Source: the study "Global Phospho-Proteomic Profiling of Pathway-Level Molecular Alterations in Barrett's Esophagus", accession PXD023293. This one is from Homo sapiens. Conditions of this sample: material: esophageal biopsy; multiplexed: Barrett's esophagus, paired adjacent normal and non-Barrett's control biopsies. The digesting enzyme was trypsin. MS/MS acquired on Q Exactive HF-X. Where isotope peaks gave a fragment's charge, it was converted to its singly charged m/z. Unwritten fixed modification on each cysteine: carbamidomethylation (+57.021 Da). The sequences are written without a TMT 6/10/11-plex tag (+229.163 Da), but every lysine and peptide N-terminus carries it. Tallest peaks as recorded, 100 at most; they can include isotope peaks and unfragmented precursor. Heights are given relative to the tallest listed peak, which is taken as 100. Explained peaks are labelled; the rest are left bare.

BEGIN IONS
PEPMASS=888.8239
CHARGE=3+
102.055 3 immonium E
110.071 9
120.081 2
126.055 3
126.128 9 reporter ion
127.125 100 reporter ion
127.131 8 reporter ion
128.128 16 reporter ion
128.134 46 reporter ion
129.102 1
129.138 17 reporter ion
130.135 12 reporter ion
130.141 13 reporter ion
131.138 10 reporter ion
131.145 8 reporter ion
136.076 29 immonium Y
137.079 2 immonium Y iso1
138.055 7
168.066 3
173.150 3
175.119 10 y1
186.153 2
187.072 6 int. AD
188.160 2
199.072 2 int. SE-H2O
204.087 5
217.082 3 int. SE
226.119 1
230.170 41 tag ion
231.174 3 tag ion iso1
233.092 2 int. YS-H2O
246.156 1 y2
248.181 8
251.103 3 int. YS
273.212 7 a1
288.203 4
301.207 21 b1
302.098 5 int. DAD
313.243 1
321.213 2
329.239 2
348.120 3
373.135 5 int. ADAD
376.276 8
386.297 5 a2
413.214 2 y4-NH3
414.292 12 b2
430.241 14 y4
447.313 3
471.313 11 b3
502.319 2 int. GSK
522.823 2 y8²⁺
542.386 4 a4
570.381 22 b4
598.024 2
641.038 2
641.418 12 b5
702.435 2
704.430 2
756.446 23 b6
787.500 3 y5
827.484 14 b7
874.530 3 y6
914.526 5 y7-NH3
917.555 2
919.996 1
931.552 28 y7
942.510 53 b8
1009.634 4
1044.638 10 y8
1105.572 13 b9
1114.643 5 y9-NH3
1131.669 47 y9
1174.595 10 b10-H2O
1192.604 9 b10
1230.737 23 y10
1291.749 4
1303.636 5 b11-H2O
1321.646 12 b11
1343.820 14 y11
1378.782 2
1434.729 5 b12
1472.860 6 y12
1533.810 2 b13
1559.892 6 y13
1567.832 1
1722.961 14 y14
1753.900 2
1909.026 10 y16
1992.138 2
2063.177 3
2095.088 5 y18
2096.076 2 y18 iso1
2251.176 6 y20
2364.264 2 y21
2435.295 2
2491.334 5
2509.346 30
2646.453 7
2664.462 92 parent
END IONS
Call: AIGVADADYSELVSIGSKPSAR
How sure: 99%
Formula: C111[13C]8H196N28[15N]2O38; Intensity explained: 86%; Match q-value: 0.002; Species: Homo sapiens; Precursor neutral mass: 2663.450 Da; Cleavage: one end was not made by the enzyme; Order not shown by the fragments: P19-S20